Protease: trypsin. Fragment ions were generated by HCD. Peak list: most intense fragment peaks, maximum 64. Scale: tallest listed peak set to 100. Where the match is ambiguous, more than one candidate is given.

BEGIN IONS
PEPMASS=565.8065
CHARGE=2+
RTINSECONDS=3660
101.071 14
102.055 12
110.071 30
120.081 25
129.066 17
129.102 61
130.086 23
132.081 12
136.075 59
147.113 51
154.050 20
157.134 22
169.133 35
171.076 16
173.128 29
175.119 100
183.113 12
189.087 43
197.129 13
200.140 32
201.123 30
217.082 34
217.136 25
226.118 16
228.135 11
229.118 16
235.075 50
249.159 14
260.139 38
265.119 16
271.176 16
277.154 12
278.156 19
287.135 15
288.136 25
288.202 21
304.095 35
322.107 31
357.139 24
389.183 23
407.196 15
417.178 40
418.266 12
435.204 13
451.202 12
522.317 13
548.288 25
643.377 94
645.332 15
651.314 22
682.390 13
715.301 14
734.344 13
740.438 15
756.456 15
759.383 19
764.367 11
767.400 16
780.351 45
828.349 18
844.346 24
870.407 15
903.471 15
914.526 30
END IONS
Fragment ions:
  101.071 Imm-Q
  102.055 Imm-E
  129.102 y1-H2O
  130.086 y1-NH3
  147.113 y1
  189.087 a2
  217.082 b2
  357.139 b4-H2O
  418.266 y4
  643.377 y6
  756.456 y7
  914.526 y9
Proposed peptide: SEGTIPQLTGK [99%]
Formula: C48H83N13O18
Error: +0.5 ppm
Bonds covered: 5 of 10
Residues the ladder does not order: S1-E2, G3-T4, P6-Q7, L8-G10